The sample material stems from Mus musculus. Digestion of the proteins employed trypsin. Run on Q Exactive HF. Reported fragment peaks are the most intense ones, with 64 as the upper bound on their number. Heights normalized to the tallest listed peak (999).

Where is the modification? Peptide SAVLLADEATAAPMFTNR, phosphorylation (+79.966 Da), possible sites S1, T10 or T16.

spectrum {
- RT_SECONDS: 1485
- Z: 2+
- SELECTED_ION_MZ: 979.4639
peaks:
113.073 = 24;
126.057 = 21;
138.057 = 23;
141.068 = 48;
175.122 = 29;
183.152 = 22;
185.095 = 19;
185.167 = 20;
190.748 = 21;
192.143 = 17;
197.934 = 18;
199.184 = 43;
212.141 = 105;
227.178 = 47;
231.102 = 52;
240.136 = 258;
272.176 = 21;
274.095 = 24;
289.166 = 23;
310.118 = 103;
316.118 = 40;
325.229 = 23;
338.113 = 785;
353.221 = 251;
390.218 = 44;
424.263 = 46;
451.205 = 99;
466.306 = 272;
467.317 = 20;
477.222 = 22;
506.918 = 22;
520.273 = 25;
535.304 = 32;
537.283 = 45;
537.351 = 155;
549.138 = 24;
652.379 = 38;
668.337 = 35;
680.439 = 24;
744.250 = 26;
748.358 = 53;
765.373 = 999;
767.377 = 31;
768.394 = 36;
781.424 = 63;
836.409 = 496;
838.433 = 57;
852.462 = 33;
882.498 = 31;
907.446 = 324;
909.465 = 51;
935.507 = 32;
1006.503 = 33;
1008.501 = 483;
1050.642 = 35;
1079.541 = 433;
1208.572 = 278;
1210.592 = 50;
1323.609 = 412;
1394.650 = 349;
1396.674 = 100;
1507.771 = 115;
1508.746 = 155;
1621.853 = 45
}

Agreement with b3 at 338.113, y9 at 1008.501 and y10 at 1079.541 is found for S1 but not for T10. ion(s): b3 at 338.113, y6 at 765.373 and y7 at 836.409 | fits: S1 | does not fit: T16. S1 is the modified position, so the peptide reads S[Phospho]AVLLADEATAAPMFTNR.

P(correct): 99%
Marked peaks:
765.373	y6
338.113	b3
836.409	y7
1008.501	y9
1079.541	y10
1323.609	y12
1394.650	y13
907.446	y8
1208.572	y11
466.306	b5-H3PO4
240.136	b3-H3PO4
353.221	b4-H3PO4
537.351	b6-H3PO4
310.118	a3
451.205	b4
781.424	b8-H3PO4
748.358	y6-NH3
141.068	b2-H3PO4
227.178	internal LL
537.283	y4
390.218	y3
316.118	internal ADE
652.379	b7-H3PO4
852.462	b9-H3PO4
175.122	y1
289.166	y2
477.222	internal PMFT